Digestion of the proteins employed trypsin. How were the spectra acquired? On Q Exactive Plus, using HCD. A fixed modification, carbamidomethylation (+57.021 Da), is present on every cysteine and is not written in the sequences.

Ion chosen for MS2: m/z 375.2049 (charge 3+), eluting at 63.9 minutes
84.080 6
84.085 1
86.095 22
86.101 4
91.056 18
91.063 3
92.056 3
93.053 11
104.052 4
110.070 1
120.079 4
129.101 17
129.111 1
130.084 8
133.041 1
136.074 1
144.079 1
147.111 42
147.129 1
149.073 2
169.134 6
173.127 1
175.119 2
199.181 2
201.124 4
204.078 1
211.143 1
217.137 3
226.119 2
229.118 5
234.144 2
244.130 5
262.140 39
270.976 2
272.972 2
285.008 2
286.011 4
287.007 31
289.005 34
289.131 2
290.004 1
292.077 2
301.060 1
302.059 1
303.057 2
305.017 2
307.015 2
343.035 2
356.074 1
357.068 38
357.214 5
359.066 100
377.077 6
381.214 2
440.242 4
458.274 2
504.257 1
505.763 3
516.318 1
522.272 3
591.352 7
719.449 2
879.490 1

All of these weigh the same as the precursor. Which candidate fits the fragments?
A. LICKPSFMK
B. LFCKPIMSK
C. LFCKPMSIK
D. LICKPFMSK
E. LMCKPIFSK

The peptide is LMCKPIFSK (E). A count of matched b and y ions gives 2 for A, 3 for B, 2 for C, 3 for D and 8 for E.

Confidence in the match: 99%
Assignments: 84.08 -> K-NH3 immonium; 86.10 -> L/I immonium; 104.05 -> M immonium; 120.08 -> F immonium; 130.08 -> y1-NH3; 147.11 -> y1; 217.14 -> a2; 234.14 -> y2; 381.21 -> y3; 440.24 -> y7²⁺; 505.76 -> y8²⁺; 591.35 -> y5; 719.45 -> y6; 879.49 -> y7